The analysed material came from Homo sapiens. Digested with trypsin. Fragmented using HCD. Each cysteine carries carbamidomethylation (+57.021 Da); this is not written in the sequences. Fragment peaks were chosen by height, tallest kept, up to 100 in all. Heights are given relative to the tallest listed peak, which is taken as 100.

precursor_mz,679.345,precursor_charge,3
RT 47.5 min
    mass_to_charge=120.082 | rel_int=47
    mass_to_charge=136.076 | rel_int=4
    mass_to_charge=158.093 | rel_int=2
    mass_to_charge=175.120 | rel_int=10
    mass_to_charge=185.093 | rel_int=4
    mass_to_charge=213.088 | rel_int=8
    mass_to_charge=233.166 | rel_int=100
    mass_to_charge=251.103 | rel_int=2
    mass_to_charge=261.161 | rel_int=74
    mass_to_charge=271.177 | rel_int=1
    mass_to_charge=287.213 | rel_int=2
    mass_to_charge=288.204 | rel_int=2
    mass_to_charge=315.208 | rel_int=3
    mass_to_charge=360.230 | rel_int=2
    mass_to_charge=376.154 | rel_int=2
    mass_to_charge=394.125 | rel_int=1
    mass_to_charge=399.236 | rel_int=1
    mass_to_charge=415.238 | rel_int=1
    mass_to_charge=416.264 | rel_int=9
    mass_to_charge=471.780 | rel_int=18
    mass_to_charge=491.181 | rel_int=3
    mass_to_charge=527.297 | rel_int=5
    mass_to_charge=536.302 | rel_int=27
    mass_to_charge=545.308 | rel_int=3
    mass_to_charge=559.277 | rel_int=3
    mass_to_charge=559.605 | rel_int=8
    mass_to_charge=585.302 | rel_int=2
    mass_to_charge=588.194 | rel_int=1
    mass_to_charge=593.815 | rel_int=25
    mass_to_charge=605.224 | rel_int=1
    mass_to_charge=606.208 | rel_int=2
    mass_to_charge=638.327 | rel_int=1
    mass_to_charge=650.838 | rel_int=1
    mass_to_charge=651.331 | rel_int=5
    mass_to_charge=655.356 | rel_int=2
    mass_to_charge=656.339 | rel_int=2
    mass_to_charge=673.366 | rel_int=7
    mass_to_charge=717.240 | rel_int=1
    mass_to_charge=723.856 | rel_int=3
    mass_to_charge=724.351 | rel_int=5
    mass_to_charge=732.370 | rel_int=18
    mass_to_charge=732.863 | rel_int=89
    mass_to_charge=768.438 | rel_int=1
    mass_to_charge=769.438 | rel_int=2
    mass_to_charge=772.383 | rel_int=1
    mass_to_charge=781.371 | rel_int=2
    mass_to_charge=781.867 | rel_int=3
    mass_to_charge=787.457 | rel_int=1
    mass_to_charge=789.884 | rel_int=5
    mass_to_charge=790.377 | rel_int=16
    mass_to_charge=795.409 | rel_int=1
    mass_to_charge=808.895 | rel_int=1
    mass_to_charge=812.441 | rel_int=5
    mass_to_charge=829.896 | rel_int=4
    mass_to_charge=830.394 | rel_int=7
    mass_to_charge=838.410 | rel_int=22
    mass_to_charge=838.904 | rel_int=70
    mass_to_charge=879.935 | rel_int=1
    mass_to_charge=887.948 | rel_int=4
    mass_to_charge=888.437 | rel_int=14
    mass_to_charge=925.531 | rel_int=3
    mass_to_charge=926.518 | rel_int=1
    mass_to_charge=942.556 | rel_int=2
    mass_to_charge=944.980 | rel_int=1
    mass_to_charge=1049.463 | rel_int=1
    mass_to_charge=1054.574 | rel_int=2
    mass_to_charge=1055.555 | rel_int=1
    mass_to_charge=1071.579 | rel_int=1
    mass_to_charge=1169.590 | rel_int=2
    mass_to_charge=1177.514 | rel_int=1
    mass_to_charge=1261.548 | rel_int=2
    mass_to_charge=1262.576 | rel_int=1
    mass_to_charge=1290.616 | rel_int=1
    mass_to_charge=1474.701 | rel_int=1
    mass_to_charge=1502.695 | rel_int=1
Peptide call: FLVPDYN[+0.9840]DEIRQEQLR
Estimated confidence: 99%
Also possible: none
Modified residues: deamidation on N7; Chemical formula: C90H138N24O30; Matched intensity: 88%; Protein: KH domain-containing, RNA-binding, signal transduction-associated protein 2 (KHDRBS2, Q5VWX1); Position in protein: 158-173; Neutral mass: 2035.013 Da
Peak labels:
120.082  imm(F)
136.076  imm(Y)
158.093  y1-NH3
175.120  y1
185.093  int. PD-CO
213.088  int. PD
233.166  a2
261.161  b2
271.177  y2-NH3
288.204  y2
360.230  b3
376.154  int. PDY
394.125  int. DYN[+0.9840]
399.236  y3-NH3
415.238  y6²⁺
416.264  y3
471.780  y7²⁺
491.181  int. PDYN[+0.9840]
527.297  y4-H2O
536.302  y8²⁺
545.308  y4
559.605  y13³⁺
585.302  y9-NH3²⁺
593.815  y9²⁺
606.208  int. PDYN[+0.9840]D
651.331  y10²⁺
655.356  y5-H2O
656.339  y5-NH3
673.366  y5
723.856  y11-H2O²⁺
724.351  y11-NH3²⁺
732.863  y11²⁺
781.371  y12-H2O²⁺
781.867  y12-NH3²⁺
790.377  y12²⁺
812.441  y6-NH3
829.896  y13-H2O²⁺
830.394  y13-NH3²⁺
838.904  y13²⁺
888.437  y14²⁺
925.531  y7-NH3
942.556  y7
944.980  y15²⁺
1054.574  y8-NH3
1169.590  y9-NH3
1474.701  b12-NH3